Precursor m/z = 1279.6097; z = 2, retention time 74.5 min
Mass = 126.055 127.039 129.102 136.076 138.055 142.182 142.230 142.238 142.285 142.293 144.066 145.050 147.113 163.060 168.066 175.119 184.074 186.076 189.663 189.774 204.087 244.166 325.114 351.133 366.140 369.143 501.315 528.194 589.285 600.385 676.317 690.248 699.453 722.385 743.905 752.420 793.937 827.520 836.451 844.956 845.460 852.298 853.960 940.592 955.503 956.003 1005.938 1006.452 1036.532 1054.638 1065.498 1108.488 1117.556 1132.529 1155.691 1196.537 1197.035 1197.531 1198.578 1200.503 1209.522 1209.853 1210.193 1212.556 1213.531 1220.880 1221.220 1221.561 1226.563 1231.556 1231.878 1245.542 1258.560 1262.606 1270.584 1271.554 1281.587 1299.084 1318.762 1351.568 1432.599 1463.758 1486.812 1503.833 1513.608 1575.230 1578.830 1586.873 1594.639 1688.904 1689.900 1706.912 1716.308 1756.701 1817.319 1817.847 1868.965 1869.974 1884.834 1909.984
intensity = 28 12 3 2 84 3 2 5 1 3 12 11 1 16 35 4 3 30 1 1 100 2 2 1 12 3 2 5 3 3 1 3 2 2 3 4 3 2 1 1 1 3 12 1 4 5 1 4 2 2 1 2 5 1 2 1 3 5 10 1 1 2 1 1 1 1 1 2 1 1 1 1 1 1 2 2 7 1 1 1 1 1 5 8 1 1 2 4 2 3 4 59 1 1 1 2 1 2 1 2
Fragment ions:
  147.113 y1
  244.166 y2
  501.315 y4
  600.385 y5
  699.453 y6
  940.592 y8
  1054.638 y9
  1155.691 y10
  1318.762 y11
  129.102 y1-H2O
  138.055 ox HexNAc fragment
  144.066 ox HexNAc fragment
  168.066 ox HexNAc-2H2O
  186.076 ox HexNAc-H2O
  204.087 ox HexNAc
  366.140 ox HexHexNAc
  528.194 ox Hex2HexNAc
  752.420 Y0++
  853.960 Y1++
  955.503 Y2++
  1036.532 Y3++
  1117.556 Y4++
  1198.578 Y5++
  1503.833 Y0
  1706.912 Y1
  1909.984 Y2
  136.076 Y immonium
  956.003 Y2++ iso1
Candidate sequences:
  AN(+1054.37)YTNLQVVTRPK (confidence 90%)
Modifications: an N-glycan of composition HexNAc2Hex4 on N2
Chemical formula: C106H176N22O50
Intensity explained: 67%
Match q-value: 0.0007
Order not shown by the fragments: A1-N2, L6-Q7, T10-R11

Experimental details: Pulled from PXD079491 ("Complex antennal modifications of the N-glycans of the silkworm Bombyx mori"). Organism(s): Bombyx mori. Conditions of this sample: extract: HILIC glycopeptide enrichment, trypsin in-solution digest. The proteins were cleaved with trypsin. Instrument and fragmentation method: Q Exactive HF, HCD.